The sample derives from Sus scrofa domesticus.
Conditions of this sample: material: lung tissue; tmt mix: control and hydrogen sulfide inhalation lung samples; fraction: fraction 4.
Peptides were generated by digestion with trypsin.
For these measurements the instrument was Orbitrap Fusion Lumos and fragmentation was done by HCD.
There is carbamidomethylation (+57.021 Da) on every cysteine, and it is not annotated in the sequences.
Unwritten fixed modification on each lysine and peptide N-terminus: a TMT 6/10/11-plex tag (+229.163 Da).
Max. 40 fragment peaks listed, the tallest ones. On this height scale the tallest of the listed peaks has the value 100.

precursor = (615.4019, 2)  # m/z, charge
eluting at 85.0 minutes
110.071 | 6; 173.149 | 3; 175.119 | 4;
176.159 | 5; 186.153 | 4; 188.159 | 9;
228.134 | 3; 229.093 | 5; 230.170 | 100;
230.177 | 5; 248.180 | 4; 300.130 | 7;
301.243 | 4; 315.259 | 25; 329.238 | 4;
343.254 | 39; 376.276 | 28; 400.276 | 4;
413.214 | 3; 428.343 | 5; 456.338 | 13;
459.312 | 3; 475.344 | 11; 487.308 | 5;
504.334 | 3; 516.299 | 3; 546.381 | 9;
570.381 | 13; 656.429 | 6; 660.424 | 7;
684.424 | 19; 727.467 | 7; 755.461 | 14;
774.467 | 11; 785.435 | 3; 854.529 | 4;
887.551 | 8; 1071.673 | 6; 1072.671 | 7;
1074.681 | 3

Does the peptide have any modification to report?
No modification to report.

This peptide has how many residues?
The peptide is 7 residues long.

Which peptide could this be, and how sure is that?
LINNAVK
Conf.: firm, 99%

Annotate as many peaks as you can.
228.134 = internal IN; 229.093 = internal NN; 230.170 = intact tag; 300.130 = internal NNA; 315.259 = a1; 343.254 = b1; 376.276 = y1; 413.214 = internal INNA; 428.343 = a2; 456.338 = b2; 475.344 = y2; 546.381 = y3; 570.381 = b3; 656.429 = a4; 660.424 = y4; 684.424 = b4; 727.467 = a5; 755.461 = b5; 774.467 = y5; 854.529 = b6; 887.551 = y6

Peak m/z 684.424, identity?
m/z 684.424 = b4; the first 4 residues (LINN), charge 1+.

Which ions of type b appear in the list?
b1, b2, b3, b4, b5 and b6.